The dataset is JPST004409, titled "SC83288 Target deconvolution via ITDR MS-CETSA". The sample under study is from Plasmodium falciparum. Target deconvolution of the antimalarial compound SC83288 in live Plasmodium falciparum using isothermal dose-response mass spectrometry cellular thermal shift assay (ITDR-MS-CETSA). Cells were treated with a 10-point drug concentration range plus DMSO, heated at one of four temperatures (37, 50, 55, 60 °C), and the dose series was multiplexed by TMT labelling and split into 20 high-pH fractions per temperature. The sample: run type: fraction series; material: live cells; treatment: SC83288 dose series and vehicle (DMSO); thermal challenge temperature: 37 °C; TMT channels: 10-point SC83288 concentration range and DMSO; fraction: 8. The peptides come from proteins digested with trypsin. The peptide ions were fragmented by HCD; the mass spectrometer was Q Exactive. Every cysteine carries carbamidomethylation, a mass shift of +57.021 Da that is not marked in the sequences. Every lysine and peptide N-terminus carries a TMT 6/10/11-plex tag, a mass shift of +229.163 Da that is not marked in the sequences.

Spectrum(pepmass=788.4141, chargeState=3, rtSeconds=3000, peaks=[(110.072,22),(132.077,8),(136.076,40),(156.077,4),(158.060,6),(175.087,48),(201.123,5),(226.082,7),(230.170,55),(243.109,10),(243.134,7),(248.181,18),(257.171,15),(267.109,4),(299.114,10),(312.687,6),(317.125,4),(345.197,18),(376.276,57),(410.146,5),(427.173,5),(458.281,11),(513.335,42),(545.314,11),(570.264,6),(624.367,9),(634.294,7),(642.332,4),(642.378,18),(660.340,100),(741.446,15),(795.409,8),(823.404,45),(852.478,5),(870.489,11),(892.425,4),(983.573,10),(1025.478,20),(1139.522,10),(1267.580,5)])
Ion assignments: 376.28 [y1 +K] | 513.34 [y2 +H] | 257.17 [y2^2+] | 642.38 [y3 +E] | 741.45 [y4 +V] | 870.49 [y5 +E] | 983.57 [y6 +L] | 345.20 [b1 +D] | 458.28 [b2 +L] | 545.31 [b3 +S] | 660.34 [b4 +D] | 823.40 [b5 +Y] | 1025.48 [b6 +W(ox)] | 1139.52 [b7 +N] | 1267.58 [b8 +Q] | 624.37 [y3-H2O] | 312.69 [y3-H2O^2+] | 852.48 [y5-H2O] | 642.33 [b4-H2O] | 795.41 [a5] | 201.12 [internal LS] | 243.11 [internal NQ] | 243.13 [internal LE] | 267.11 [internal EH] | 317.13 [internal W(ox)N] | 110.07 [H immonium] | 136.08 [Y immonium] | 230.17 [intact tag]
Proposed peptides: {"DLSDYW(ox)NQLLEVEHK": 0.90}
PTMs: oxidation on W6 | Calculated mass: 2362.2211 Da | Backbone bonds with an ion: 14 of 14 | Source protein: Phosphoethanolamine N-methyltransferase (PMT, Q8IDQ9) | Protein's organism: Plasmodium falciparum | Order not shown by the fragments: none